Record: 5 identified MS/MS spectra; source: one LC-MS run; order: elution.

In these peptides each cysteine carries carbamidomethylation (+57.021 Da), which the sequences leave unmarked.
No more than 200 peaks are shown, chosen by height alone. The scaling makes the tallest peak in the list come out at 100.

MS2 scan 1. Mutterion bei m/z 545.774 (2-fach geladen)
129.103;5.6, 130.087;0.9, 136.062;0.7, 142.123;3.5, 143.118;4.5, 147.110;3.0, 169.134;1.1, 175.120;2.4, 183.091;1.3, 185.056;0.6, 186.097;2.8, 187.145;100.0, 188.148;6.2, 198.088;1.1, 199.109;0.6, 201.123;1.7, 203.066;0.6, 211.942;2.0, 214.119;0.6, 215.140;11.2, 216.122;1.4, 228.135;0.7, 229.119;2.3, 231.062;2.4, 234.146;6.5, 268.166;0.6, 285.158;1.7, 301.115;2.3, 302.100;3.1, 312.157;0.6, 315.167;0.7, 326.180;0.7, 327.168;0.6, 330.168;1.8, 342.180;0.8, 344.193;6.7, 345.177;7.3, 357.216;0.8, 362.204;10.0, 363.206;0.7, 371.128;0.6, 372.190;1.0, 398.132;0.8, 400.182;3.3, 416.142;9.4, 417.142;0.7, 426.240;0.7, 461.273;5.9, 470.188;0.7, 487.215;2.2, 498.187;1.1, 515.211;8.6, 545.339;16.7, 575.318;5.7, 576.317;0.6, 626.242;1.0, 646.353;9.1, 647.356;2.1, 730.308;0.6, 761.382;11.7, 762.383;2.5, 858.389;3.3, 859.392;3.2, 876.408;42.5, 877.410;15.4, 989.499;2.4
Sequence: TLDDANVQSK - almost certain, 99%
Residues whose order the peaks leave open: S9-K10
Peak labels:
234.15,y2 +SK
362.20,y3 +Q
461.27,y4 +V
575.32,y5 +N
646.35,y6 +A
761.38,y7 +D
876.41,y8 +D
989.50,y9 +L
215.14,b2 +TL
330.17,b3 +D
129.10,y1-H2O
130.09,y1-NH3
344.19,y3-H2O
345.18,y3-NH3
315.17,y6-NH3 2+
372.19,y7-H2O 2+
312.16,b3-H2O
187.15,a2
201.12,int. LD-CO
203.07,int. DD-CO
214.12,int. NV
228.14,int. VQ
229.12,int. LD
231.06,int. DD
285.16,int. ANV
301.12,int. DAN
302.10,int. DDA
342.18,int. NVQ
400.18,int. DANV
416.14,int. DDAN
188.15,a2 isotope
363.21,y3 isotope
417.14,int. DDAN isotope
576.32,y5 isotope
647.36,y6 isotope
762.38,y7 isotope
877.41,y8 isotope

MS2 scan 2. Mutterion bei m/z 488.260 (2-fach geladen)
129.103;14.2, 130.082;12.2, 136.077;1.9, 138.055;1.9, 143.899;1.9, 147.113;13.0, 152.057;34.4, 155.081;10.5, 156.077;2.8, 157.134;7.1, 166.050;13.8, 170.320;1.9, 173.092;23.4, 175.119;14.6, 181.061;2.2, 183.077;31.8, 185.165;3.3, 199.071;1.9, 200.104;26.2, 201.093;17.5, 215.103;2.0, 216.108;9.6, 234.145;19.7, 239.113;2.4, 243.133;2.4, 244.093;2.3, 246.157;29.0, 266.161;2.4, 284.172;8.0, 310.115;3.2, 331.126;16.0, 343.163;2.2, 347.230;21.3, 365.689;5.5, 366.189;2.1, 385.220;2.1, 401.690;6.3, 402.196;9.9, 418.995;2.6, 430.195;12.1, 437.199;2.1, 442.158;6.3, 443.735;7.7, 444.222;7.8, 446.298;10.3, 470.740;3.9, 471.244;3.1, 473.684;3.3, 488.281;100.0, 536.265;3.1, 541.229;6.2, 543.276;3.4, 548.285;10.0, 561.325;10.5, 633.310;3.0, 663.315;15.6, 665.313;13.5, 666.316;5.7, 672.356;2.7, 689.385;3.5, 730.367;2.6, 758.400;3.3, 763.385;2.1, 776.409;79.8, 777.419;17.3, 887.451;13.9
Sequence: AQSQDVLSK - almost certain, 99%
Residues whose order the peaks leave open: A1-Q2
Peak labels:
147.11,y1 +K
234.15,y2 +S
347.23,y3 +L
446.30,y4 +V
561.33,y5 +D
689.39,y6 +Q
776.41,y7 +S
200.10,b2 +AQ
129.10,y1-H2O
672.36,y6-NH3
758.40,y7-H2O
887.45,y8-NH3
443.74,y8-H2O 2+
183.08,b2-NH3
215.10,int. DV
244.09,int. QD
331.13,int. SQD
343.16,int. QDV
430.20,int. SQDV
777.42,y7 isotope

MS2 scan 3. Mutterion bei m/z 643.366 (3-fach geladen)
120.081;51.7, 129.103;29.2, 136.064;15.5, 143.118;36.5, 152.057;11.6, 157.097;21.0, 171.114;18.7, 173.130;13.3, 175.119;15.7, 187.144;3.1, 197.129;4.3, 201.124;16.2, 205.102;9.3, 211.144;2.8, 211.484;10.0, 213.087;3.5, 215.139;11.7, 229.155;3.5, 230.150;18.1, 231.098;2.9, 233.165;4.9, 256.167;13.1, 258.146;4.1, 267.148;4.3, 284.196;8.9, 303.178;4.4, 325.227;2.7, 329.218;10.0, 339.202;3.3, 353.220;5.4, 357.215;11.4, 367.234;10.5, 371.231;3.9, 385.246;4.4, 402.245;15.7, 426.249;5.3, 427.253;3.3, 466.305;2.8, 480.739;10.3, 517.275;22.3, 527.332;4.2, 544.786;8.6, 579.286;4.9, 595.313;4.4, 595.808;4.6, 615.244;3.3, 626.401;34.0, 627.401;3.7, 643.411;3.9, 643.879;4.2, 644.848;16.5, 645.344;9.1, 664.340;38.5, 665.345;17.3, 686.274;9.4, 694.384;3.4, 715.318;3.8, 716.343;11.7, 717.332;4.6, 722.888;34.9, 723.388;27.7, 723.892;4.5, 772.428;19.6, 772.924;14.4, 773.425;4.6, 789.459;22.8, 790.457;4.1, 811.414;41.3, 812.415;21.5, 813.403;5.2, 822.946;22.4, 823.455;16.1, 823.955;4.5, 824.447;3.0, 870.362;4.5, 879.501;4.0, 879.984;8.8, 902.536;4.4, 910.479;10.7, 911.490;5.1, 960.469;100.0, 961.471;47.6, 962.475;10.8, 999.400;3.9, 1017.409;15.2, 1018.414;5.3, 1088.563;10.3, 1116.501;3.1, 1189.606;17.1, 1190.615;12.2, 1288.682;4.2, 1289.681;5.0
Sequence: GILTVGVVTKPFHFEGAR - almost certain, 99%
Residues whose order the peaks leave open: G1-I2, P11-F12, F14-E15, G16-A17
Peak labels:
175.12,y1 +R
303.18,y3 +GA
579.29,y5 +FE
716.34,y6 +H
960.47,y8 +PF
480.74,y8 2+
1088.56,y9 +K
544.79,y9 2+
1189.61,y10 +T
595.31,y10 2+
1288.68,y11 +V
694.38,y12 2+ +V
722.89,y13 2+ +G
772.43,y14 2+ +V
822.95,y15 2+ +T
879.50,y16 2+ +L
171.11,b2 +GI
284.20,b3 +L
385.25,b4 +T
367.23,b4-H2O
466.31,b5-H2O
143.12,a2
129.10,int. VG-CO
157.10,int. VG
173.13,int. TV-CO
187.14,int. LT-CO
197.13,int. LT-H2O
201.12,int. TV
215.14,int. LT
230.15,int. TK
256.17,int. VGV
258.15,int. TVG
329.22,int. VTK
357.22,int. TVGV
371.23,int. LTVG
715.32,int. PFHFEG
120.08,imm F
723.39,y13 2+ isotope
723.89,y13 2+ 2nd isotope
772.92,y14 2+ isotope
773.43,y14 2+ 2nd isotope
823.46,y15 2+ isotope
823.96,y15 2+ 2nd isotope
961.47,y8 isotope
962.48,y8 2nd isotope
1190.62,y10 isotope
1289.68,y11 isotope

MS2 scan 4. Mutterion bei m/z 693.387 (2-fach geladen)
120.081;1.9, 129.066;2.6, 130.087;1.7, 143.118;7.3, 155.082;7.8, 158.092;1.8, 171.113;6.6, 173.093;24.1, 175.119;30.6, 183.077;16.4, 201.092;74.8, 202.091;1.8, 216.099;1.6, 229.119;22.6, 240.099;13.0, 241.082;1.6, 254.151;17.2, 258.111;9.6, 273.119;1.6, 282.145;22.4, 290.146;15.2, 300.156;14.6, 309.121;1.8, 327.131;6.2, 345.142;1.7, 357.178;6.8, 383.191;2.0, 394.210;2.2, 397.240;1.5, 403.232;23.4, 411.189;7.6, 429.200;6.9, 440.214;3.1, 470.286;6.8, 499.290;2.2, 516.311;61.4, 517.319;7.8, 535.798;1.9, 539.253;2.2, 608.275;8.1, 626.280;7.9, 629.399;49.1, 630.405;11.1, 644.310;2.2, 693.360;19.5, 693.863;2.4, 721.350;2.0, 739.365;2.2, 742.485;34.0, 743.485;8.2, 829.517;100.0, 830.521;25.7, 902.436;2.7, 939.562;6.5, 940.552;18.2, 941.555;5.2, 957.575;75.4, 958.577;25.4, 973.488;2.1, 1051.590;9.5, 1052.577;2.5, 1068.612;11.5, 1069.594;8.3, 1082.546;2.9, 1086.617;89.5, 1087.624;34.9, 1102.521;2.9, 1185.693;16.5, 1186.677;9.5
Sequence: EAVEQSLILLDR - almost certain, 99%
Residues whose order the peaks leave open: E1-A2
Peak labels:
175.12,y1 +R
290.15,y2 +D
403.23,y3 +L
516.31,y4 +L
629.40,y5 +I
742.49,y6 +L
829.52,y7 +S
957.58,y8 +Q
1086.62,y9 +E
1185.69,y10 +V
300.16,b3 +EAV
429.20,b4 +E
158.09,y1-NH3
273.12,y2-NH3
499.29,y4-NH3
939.56,y8-H2O
940.55,y8-NH3
470.29,y8-H2O 2+
1068.61,y9-H2O
1069.59,y9-NH3
183.08,b2-H2O
282.15,b3-H2O
411.19,b4-H2O
626.28,b6-H2O
739.37,b7-H2O
173.09,a2
143.12,int. AV-CO
171.11,int. AV
216.10,int. QS
229.12,int. VE
240.10,int. EQ-H2O
258.11,int. EQ
327.13,int. EQS-H2O
345.14,int. EQS
357.18,int. VEQ
517.32,y4 isotope
630.41,y5 isotope
743.49,y6 isotope
830.52,y7 isotope
941.56,y8-NH3 isotope
958.58,y8 isotope
1087.62,y9 isotope

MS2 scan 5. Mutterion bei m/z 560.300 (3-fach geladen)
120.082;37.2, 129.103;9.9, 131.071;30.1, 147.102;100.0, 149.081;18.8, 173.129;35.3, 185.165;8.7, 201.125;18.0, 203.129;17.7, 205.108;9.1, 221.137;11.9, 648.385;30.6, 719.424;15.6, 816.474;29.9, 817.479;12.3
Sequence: TVTVAEDFPAFIVNR - highly likely, 90%
Residues whose order the peaks leave open: T1-V2, T3-F8, F11-R15
Peak labels:
648.39,y5
719.42,y6 +A
816.47,y7 +P
201.13,b2 +TV
173.13,a2
120.08,imm F
817.48,y7 isotope

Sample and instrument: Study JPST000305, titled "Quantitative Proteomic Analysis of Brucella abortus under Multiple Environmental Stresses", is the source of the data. Organism(s): Brucella abortus. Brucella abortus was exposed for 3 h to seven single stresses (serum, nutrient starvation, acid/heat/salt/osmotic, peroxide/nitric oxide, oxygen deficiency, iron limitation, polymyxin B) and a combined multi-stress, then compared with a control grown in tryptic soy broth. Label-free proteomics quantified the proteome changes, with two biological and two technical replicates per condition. Sample details: strain: 104-M; material: cells. The sample was digested using trypsin. Instrument = Q Exactive.